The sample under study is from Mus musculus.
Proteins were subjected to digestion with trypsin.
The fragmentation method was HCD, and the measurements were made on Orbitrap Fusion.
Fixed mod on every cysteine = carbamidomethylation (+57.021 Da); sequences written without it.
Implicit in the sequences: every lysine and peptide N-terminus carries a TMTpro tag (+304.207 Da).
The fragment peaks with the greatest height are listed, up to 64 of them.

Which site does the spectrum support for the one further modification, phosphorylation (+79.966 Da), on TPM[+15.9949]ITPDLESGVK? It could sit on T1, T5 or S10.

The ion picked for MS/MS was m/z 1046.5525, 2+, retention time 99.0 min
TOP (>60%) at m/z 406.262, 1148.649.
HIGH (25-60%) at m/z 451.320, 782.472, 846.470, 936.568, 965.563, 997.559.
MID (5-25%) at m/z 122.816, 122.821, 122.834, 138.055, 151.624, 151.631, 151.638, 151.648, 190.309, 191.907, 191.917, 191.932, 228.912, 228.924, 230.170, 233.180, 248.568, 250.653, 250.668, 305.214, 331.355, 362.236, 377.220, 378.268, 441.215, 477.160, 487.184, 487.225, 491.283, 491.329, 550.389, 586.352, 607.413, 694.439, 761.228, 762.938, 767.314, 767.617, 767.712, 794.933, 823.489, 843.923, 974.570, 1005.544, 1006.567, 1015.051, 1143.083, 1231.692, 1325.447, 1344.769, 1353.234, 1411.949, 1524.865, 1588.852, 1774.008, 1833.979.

The peptide is TPM[+15.9949]IT[+79.9663]PDLESGVK, with the modification on T5. Take b1 at 406.262 and y12(2+) at 843.923: this evidence fits T5 and not T1. Agreement with y4 at 694.439, y6 at 936.568 and y8 at 1148.649 is found for T5 but not for S10.

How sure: confident
Ions assigned: 451.320 -> y1 | 550.389 -> y2 | 607.413 -> y3 | 694.439 -> y4 | 823.489 -> y5 | 936.568 -> y6 | 1148.649 -> y8 | 843.923 -> y12(2+) | 406.262 -> b1 | 1231.692 -> y9-98 | 1344.769 -> y10-98 | 1588.852 -> y12-98 | 794.933 -> y12-98(2+) | 586.352 -> b3-64 | 846.470 -> b5-98 | 378.268 -> a1 | 997.559 -> parent-98(2+) | 305.214 -> tag ion